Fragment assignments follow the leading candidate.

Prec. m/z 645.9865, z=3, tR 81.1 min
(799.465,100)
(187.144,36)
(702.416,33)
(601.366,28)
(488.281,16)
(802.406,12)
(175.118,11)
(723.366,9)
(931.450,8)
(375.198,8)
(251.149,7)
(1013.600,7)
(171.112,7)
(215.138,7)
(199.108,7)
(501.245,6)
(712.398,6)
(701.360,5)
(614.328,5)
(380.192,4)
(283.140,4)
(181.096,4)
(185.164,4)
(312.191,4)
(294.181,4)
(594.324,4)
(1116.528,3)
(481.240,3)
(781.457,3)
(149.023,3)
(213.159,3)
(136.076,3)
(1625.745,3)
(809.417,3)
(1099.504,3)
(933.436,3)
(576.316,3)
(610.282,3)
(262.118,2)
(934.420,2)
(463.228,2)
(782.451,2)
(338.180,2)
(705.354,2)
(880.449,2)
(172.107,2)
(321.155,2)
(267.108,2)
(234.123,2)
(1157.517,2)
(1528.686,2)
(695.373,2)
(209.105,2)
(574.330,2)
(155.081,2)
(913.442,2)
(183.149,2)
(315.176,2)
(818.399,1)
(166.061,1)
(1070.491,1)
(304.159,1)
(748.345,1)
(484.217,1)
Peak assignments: 136.076 = imm Y, 175.118 = y1, 251.149 = b2, 283.140 = internal PGQ, 321.155 = y2-NH3, 338.180 = y2, 380.192 = b3, 463.228 = b4-H2O, 481.240 = b4, 484.217 = y3-NH3, 501.245 = y3, 576.316 = b5-H2O, 594.324 = b5, 614.328 = y4, 695.373 = a6, 701.360 = y5, 705.354 = b6-H2O, 723.366 = b6, 802.406 = y6, 913.442 = y7-H2O, 931.450 = y7, 1099.504 = y9-NH3, 1116.528 = y9
Assignment: LHETLEPGQETSLYYR
Confidence: 99%
Also possible: -
Molecular formula: C86H130N22O29 | Precursor error: +0.1 ppm | Matched intensity: 24% | Backbone bonds with an ion: 13 of 15 | Precursor neutral mass: 1934.938 Da

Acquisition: Species sampled: Schistosoma mansoni. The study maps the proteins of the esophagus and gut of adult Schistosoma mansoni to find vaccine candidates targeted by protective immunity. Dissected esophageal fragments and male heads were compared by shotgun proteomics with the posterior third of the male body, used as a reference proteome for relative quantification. Cleavage enzyme: trypsin.